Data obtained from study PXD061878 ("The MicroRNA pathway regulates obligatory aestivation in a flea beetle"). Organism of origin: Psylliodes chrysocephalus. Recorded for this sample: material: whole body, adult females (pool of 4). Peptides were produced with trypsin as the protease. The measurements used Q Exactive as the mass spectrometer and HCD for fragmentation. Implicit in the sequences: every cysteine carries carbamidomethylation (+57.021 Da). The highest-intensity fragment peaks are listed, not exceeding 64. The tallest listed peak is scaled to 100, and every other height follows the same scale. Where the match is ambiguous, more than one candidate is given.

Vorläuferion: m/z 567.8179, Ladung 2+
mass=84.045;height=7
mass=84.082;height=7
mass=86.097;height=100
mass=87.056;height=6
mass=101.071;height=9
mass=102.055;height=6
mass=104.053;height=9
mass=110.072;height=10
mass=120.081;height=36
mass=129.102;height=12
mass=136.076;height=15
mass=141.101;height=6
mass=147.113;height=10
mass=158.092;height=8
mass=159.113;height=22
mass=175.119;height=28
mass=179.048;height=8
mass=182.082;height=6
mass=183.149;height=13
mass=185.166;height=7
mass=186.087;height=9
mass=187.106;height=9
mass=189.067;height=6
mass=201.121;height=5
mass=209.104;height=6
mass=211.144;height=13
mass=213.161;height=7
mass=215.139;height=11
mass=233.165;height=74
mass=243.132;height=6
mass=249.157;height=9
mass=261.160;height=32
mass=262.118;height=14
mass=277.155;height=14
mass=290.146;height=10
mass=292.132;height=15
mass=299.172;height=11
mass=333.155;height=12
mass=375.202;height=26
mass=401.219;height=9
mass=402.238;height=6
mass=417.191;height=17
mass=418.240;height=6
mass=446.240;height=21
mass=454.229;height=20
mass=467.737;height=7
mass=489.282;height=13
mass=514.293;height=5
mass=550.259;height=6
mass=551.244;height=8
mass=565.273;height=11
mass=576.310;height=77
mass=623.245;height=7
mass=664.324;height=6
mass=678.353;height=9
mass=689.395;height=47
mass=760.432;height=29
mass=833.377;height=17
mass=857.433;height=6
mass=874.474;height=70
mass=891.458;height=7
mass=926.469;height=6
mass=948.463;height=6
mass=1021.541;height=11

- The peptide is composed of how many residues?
  A total of 11 residues.

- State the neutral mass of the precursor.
  It is 1133.621 Da, since (m/z − 1.00728) × 2 gives that value.

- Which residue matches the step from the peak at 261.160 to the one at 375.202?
  Peak-to-peak difference 114.042; matches asparagine (N), residue mass 114.043.

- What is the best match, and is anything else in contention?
  - IFNAISSGVAR, probability 99%

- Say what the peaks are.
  [(86.097, "imm L/I"), (576.310, "y6"), (233.165, "a2"), (874.474, "y9"), (689.395, "y7"), (120.081, "imm F"), (261.160, "b2"), (760.432, "y8"), (175.119, "y1"), (375.202, "b3"), (446.240, "b4"), (262.118, "int FN"), (489.282, "y5"), (333.155, "int FNA"), (299.172, "int NAI"), (1021.541, "y10"), (186.087, "int NA"), (158.092, "y1-17"), (87.056, "imm N"), (201.121, "int IS")]

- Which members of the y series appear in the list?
  y1, y5, y6, y7, y8, y9 and y10.